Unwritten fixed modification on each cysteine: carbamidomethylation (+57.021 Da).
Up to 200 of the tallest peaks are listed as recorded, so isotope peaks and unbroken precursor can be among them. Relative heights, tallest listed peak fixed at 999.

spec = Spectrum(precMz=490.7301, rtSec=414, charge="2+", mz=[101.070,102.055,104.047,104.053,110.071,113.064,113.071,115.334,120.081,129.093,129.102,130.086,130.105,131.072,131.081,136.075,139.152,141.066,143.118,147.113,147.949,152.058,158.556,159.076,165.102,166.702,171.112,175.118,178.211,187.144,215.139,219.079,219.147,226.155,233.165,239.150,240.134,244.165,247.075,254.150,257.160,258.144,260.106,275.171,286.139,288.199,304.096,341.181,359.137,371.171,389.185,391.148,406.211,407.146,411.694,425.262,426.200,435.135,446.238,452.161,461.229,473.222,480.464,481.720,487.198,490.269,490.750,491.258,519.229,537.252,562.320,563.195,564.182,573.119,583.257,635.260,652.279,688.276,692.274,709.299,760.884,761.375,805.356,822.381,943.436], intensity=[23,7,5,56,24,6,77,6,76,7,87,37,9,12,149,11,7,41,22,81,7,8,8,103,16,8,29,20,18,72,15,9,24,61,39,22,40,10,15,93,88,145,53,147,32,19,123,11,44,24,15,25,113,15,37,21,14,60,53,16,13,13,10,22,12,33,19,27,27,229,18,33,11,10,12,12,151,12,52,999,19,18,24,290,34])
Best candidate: GTIGDMMQK
Confidence in the match: confident
PTMs: none
Chemical formula: C39H69N11O14S2
Monoisotopic mass: 979.4467 Da
Error: -1.1 ppm
Intensity explained: 77%
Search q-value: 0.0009
Neutral mass: 979.446 Da
Order taken from the database: G1-T2
Peak labels: 101.070 (imm Q); 104.053 (imm M); 129.102 (y(1)-H2O); 130.086 (y(1)-NH3); 130.105 (y(1)-H2O iso1); 131.081 (a(2)); 141.066 (b(2)-H2O); 143.118 (internal-IG-CO); 147.113 (y(1)); 159.076 (b(2)); 171.112 (internal-IG); 187.144 (internal-TI-CO); 215.139 (internal-TI); 219.079 (internal-DM-CO); 244.165 (a(3)); 247.075 (internal-DM); 254.150 (b(3)-H2O); 257.160 (y(2)-H2O); 258.144 (y(2)-NH3); 260.106 (internal-MQ); 275.171 (y(2)); 286.139 (internal-IGD); 304.096 (internal-GDM); 389.185 (y(3)-NH3); 391.148 (internal-MMQ); 406.211 (y(3)); 411.694 (y(7)++); 426.200 (b(5)-H2O); 435.135 (internal-GDMM); 481.720 (parent-H2O++); 537.252 (y(4)); 652.279 (y(5)); 688.276 (b(7)-H2O); 692.274 (y(6)-NH3); 709.299 (y(6)); 805.356 (y(7)-NH3); 822.381 (y(7))

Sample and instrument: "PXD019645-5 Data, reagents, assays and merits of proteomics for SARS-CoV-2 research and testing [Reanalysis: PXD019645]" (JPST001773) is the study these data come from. Cleaved with trypsin. For these measurements the instrument was Orbitrap Fusion Lumos.